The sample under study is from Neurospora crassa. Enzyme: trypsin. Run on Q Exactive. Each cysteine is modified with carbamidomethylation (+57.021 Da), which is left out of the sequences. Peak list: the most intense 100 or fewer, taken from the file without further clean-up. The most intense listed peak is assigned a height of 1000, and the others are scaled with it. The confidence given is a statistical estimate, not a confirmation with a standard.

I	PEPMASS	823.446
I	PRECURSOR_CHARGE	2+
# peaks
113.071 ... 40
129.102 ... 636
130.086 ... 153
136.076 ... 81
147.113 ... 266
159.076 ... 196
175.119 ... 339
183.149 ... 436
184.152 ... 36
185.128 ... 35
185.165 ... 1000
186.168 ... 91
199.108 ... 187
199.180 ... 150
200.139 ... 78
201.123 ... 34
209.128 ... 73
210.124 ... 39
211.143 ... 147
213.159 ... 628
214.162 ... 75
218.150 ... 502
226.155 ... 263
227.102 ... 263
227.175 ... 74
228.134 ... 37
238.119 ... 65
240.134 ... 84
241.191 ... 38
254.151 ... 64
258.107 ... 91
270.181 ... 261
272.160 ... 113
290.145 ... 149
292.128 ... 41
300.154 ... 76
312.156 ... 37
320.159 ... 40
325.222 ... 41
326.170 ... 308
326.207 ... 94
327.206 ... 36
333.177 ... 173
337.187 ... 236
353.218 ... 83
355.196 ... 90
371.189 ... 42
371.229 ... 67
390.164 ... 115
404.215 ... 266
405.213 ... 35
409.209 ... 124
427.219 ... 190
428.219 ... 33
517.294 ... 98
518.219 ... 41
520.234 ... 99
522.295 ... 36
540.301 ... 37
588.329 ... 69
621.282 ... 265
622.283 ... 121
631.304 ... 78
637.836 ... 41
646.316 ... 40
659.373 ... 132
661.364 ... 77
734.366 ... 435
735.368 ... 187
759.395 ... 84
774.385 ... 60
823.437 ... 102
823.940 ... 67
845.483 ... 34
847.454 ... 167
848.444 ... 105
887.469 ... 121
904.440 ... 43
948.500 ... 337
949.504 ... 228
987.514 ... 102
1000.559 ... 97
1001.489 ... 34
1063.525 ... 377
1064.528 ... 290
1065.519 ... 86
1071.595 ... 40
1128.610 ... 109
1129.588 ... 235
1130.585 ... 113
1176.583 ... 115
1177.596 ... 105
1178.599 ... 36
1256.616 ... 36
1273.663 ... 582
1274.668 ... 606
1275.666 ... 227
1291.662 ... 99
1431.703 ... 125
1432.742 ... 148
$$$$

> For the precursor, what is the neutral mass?
Take the m/z, subtract 1.00728, multiply what remains by 2, and you get 1644.877 Da.

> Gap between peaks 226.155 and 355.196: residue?
A residue mass of 129.043, that of glutamate (E), matches the observed gap of 129.041.

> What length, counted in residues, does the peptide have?
16 residues in total.

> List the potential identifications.
KPEYGALLDAAIADAK [firm]

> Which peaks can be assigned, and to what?
| m/z | ion |
|---|---|
| 129.102 | y(1)-H2O |
| 130.086 | y(1)-NH3 |
| 136.076 | Imm-Y |
| 147.113 | y(1) |
| 200.139 | y(2)-H2O |
| 201.123 | y(2)-NH3 |
| 209.128 | b(2)-NH3 |
| 218.150 | y(2) |
| 226.155 | b(2) |
| 258.107 | int(DAA) |
| 292.128 | int(YGA) |
| 300.154 | int(LDA) |
| 327.206 | a(3) |
| 333.177 | y(3) |
| 337.187 | b(3)-H2O |
| 355.196 | b(3) |
| 371.189 | int(LDAA) |
| 390.164 | int(PEY) |
| 404.215 | y(4) |
| 405.213 | int(YGAL) |
| 517.294 | y(5) |
| 518.219 | int(PEYGA) |
| 588.329 | y(6) |
| 631.304 | int(PEYGAL) |
| 637.836 | y(13)-NH3 2+ |
| 646.316 | b(6) |
| 659.373 | y(7) |
| 759.395 | b(7) |
| 774.385 | y(8) |
| 823.437 | precursor 2+ |
| 823.940 | precursor 2+ isotope |
| 887.469 | y(9) |
| 987.514 | b(9) |
| 1000.559 | y(10) |
| 1071.595 | y(11) |
| 1128.610 | y(12) |
| 1129.588 | b(11) |
| 1130.585 | b(11) isotope |
| 1273.663 | y(13)-H2O |
| 1274.668 | y(13)-NH3 |
| 1275.666 | y(13)-NH3 isotope |
| 1291.662 | y(13) |

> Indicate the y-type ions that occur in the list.
y1, y2, y3, y4, y5, y6, y7, y8, y9, y10, y11, y12 and y13.

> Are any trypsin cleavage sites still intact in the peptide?
Missed sites: 0.